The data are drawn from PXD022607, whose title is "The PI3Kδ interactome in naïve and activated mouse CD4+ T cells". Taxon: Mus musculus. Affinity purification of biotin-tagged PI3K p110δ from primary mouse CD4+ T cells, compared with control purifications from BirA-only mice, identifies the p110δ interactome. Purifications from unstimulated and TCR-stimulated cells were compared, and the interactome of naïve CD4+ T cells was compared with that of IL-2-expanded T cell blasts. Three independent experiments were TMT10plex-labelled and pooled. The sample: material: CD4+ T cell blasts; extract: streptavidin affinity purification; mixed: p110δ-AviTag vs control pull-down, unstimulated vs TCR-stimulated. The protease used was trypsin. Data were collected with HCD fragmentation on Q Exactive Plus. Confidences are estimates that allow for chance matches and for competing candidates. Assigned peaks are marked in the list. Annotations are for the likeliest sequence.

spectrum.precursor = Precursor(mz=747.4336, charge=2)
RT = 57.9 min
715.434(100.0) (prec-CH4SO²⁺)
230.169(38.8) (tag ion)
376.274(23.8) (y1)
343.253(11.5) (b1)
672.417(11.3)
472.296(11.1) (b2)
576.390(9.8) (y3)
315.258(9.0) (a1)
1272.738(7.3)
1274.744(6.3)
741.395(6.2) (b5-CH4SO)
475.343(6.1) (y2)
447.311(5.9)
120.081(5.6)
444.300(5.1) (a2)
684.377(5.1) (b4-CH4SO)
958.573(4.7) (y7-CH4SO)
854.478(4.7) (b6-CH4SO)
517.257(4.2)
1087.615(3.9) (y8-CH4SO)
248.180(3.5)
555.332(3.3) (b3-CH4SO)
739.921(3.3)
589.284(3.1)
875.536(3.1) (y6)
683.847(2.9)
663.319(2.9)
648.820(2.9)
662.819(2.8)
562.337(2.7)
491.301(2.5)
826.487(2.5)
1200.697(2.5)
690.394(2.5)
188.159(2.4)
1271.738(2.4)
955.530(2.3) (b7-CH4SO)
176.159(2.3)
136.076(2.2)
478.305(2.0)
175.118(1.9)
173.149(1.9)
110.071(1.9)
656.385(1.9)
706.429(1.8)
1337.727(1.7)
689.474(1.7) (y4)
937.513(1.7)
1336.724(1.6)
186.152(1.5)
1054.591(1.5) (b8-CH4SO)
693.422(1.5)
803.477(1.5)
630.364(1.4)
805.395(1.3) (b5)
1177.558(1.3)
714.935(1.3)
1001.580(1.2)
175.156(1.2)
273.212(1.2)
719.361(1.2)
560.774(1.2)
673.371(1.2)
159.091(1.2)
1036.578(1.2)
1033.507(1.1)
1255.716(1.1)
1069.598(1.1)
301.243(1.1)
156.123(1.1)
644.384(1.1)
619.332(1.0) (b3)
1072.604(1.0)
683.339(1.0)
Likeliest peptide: (tmt)-LEM(ox)EGITVK(tmt) (prob. 99%)
Modified residues: a TMT 6/10/11-plex tag on the N-terminus, oxidation on M3 and a TMT 6/10/11-plex tag on K9 | Calculated monoisotopic mass: 1492.8577 Da | Error: -3.4 ppm | Bonds covered: 7 of 8 | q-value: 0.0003 | Source protein: Probable ATP-dependent RNA helicase DDX46 (Ddx46, Q569Z5) | Organism: Mus musculus | Measured neutral mass: 1492.853 Da